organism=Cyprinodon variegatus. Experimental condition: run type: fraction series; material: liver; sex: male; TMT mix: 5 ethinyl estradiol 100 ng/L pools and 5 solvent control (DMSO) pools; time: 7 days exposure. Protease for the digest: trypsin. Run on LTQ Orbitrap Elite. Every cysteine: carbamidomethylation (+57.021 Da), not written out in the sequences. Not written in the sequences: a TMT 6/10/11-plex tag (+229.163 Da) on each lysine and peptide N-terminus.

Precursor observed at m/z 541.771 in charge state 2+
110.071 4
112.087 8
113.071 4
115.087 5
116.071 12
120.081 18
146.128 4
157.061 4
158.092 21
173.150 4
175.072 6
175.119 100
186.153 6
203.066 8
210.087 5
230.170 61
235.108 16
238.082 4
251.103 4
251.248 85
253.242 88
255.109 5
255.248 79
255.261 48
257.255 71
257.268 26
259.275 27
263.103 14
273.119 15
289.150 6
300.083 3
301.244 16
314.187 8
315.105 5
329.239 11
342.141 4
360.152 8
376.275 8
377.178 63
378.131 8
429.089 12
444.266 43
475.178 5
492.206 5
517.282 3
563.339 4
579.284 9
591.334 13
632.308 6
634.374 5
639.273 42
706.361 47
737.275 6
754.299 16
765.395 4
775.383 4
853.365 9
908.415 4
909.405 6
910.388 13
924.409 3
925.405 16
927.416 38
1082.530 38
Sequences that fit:
#1 VDFDSDR (very strong, 98%)
Mods: only the fixed ones | Theoretical neutral mass: 1081.5243 Da | Matched intensity: 45% | Protein match: protein-glutamine gamma-glutamyltransferase (A0A3Q2CZ39) | Species: Cyprinodon variegatus | Measured neutral mass: 1081.527 Da | Order not shown by the fragments: S5-D6
Matched peaks:
112.087: immonium R-NH3
120.081: immonium F
158.092: y1-NH3+
175.119: y1+
230.170: tag ion
273.119: y2-NH3+
301.244: a1+
329.239: b1+
360.152: y3-NH3+
377.178: y3+
378.131: internal DFD
444.266: b2+
475.178: y4-NH3+
492.206: y4+
563.339: a3+
591.334: b3+
639.273: y5+
706.361: b4+
737.275: y6-NH3+
754.299: y6+
775.383: b5-H2O+
908.415: b6+
1082.530: parent+